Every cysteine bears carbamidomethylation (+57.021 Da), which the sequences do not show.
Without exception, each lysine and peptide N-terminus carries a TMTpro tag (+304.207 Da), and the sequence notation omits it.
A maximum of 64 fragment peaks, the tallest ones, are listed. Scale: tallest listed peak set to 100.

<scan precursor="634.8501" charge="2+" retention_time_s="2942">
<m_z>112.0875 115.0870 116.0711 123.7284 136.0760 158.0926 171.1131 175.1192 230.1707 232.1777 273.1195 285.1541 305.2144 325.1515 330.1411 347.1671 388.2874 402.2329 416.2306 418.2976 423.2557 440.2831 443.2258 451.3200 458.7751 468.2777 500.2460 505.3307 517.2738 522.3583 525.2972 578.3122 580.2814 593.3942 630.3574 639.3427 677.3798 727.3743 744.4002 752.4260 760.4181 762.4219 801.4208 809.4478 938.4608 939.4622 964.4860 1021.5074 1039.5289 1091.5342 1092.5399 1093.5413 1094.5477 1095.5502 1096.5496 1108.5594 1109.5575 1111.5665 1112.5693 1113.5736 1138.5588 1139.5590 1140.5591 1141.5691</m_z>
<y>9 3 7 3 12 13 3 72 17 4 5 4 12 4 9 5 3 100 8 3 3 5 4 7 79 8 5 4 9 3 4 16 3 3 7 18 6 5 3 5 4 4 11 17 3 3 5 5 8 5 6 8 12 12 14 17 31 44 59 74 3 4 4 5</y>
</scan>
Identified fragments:
ion	m/z
imm(R-NH3)	112.0875
imm(Y)	136.0760
y1-NH3	158.0926
y1	175.1192
y2-NH3	273.1195
int(GNL)	285.1541
intact tag	305.2144
y3-NH3	330.1411
y3	347.1671
a1	440.2831
y4-NH3	443.2258
b1	468.2777
y5-NH3	500.2460
y5	517.2738
b2	525.2972
y6	630.3574
b3	639.3427
y7-NH3	727.3743
y7	744.4002
b4	752.4260
y8	801.4208
b5	809.4478
Possible peptides:
* YGNLGLGDR (secure)
Molecular formula: C49[13C]7H90N14[15N]2O17
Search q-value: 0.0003
From protein: Ultraviolet-B receptor UVR8 (UVR8, Q9FN03)
Protein's organism: Arabidopsis thaliana
Precursor neutral mass: 1267.686 Da
Residues whose order the peaks leave open: G7-D8

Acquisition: Sample organism: Arabidopsis thaliana. Conditions of this sample: material: seedlings; medium: MS solid medium. Protein cleavage by trypsin. Instrument and fragmentation method: Q Exactive HF, HCD.